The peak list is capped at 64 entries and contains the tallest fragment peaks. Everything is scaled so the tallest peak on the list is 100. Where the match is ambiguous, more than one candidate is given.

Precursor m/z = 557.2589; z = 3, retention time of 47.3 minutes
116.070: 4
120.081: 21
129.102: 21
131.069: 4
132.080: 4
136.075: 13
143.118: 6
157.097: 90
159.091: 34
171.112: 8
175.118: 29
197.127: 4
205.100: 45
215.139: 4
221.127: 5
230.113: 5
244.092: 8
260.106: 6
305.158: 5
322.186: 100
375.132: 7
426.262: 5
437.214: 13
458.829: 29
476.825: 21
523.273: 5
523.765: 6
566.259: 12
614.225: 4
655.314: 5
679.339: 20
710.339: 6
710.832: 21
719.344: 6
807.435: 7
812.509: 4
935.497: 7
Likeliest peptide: TMQDMQQKLEDFR
Estimated confidence: 99%
Modified residues: none
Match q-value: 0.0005
Stretches of unproven order: T1-M2, D4-Q6
Explained peaks: 175.12: y1; 322.19: y2; 437.21: y3; 566.26: y4; 679.34: y5; 807.44: y6; 935.50: y7; 655.31: y10(2+); 719.34: y11(2+); 305.16: y2-17; 523.27: y8-18(2+); 523.77: y8-17(2+); 710.34: y11-18(2+); 710.83: y11-17(2+); 205.10: a2; 244.09: int QD; 260.11: int MQ; 375.13: int MQD; 120.08: immonium F

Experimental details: The biological source of the sample is Xenopus laevis. Protease used: trypsin. What were the spectra measured on? Q Exactive Plus.